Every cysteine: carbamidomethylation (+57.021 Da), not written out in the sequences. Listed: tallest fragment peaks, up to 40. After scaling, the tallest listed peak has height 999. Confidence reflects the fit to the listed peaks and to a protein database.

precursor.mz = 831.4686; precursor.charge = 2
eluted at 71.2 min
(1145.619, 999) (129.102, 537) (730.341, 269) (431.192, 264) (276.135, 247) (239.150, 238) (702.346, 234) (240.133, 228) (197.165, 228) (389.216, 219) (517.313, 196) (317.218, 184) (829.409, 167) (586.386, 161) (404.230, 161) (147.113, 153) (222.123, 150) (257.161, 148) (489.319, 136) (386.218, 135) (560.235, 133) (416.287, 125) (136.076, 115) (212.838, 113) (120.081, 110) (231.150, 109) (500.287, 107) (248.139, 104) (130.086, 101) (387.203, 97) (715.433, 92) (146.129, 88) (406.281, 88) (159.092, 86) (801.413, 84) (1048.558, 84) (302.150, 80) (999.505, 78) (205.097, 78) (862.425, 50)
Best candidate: KQFIPGFEEGLVGLK
Probability correct: 99%
Competing matches: none in contention
Mass error: +2.3 ppm
Share of listed intensity explained: 73%
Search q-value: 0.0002
Protein: Trigger factor (tig, A0A1I7NGF0)
Location: 202-216
Precursor neutral mass: 1660.923 Da
Order not fixed by the main ion series: K1-Q2, G6-E8, G10-L11, G13-L14
Fragment annotation:
(1145.619, 999) [y11] (129.102, 537) [y1-H2O] (730.341, 269) [?] (431.192, 264) [int. PGFE] (276.135, 247) [int. QF] (239.150, 238) [b2-H2O] (702.346, 234) [?] (240.133, 228) [b2-NH3] (197.165, 228) [?] (389.216, 219) [int. QFI] (517.313, 196) [b4] (317.218, 184) [y3] (829.409, 167) [?] (586.386, 161) [y6] (404.230, 161) [b3] (147.113, 153) [y1] (222.123, 150) [?] (257.161, 148) [b2] (489.319, 136) [a4] (386.218, 135) [b3-H2O] (560.235, 133) [int. PGFEE] (416.287, 125) [y4] (136.076, 115) [?] (212.838, 113) [?] (120.081, 110) [imm(F)] (231.150, 109) [?] (500.287, 107) [b4-NH3] (248.139, 104) [int. QF-CO] (130.086, 101) [y1-NH3] (387.203, 97) [b3-NH3] (715.433, 92) [y7] (146.129, 88) [?] (406.281, 88) [?] (159.092, 86) [?] (801.413, 84) [?] (1048.558, 84) [y10] (302.150, 80) [int. PGF] (999.505, 78) [?] (205.097, 78) [int. GF] (862.425, 50) [?]

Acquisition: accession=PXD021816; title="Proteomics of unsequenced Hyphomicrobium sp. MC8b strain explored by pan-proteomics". The sample material stems from Hyphomicrobium sp. MC8b. Experimental condition: strain: MC8b; material: cells; medium: mineral minimal medium; time: exponential phase; genome: PRJEB40967. Digestion protease: trypsin. The spectra were recorded on Q Exactive HF.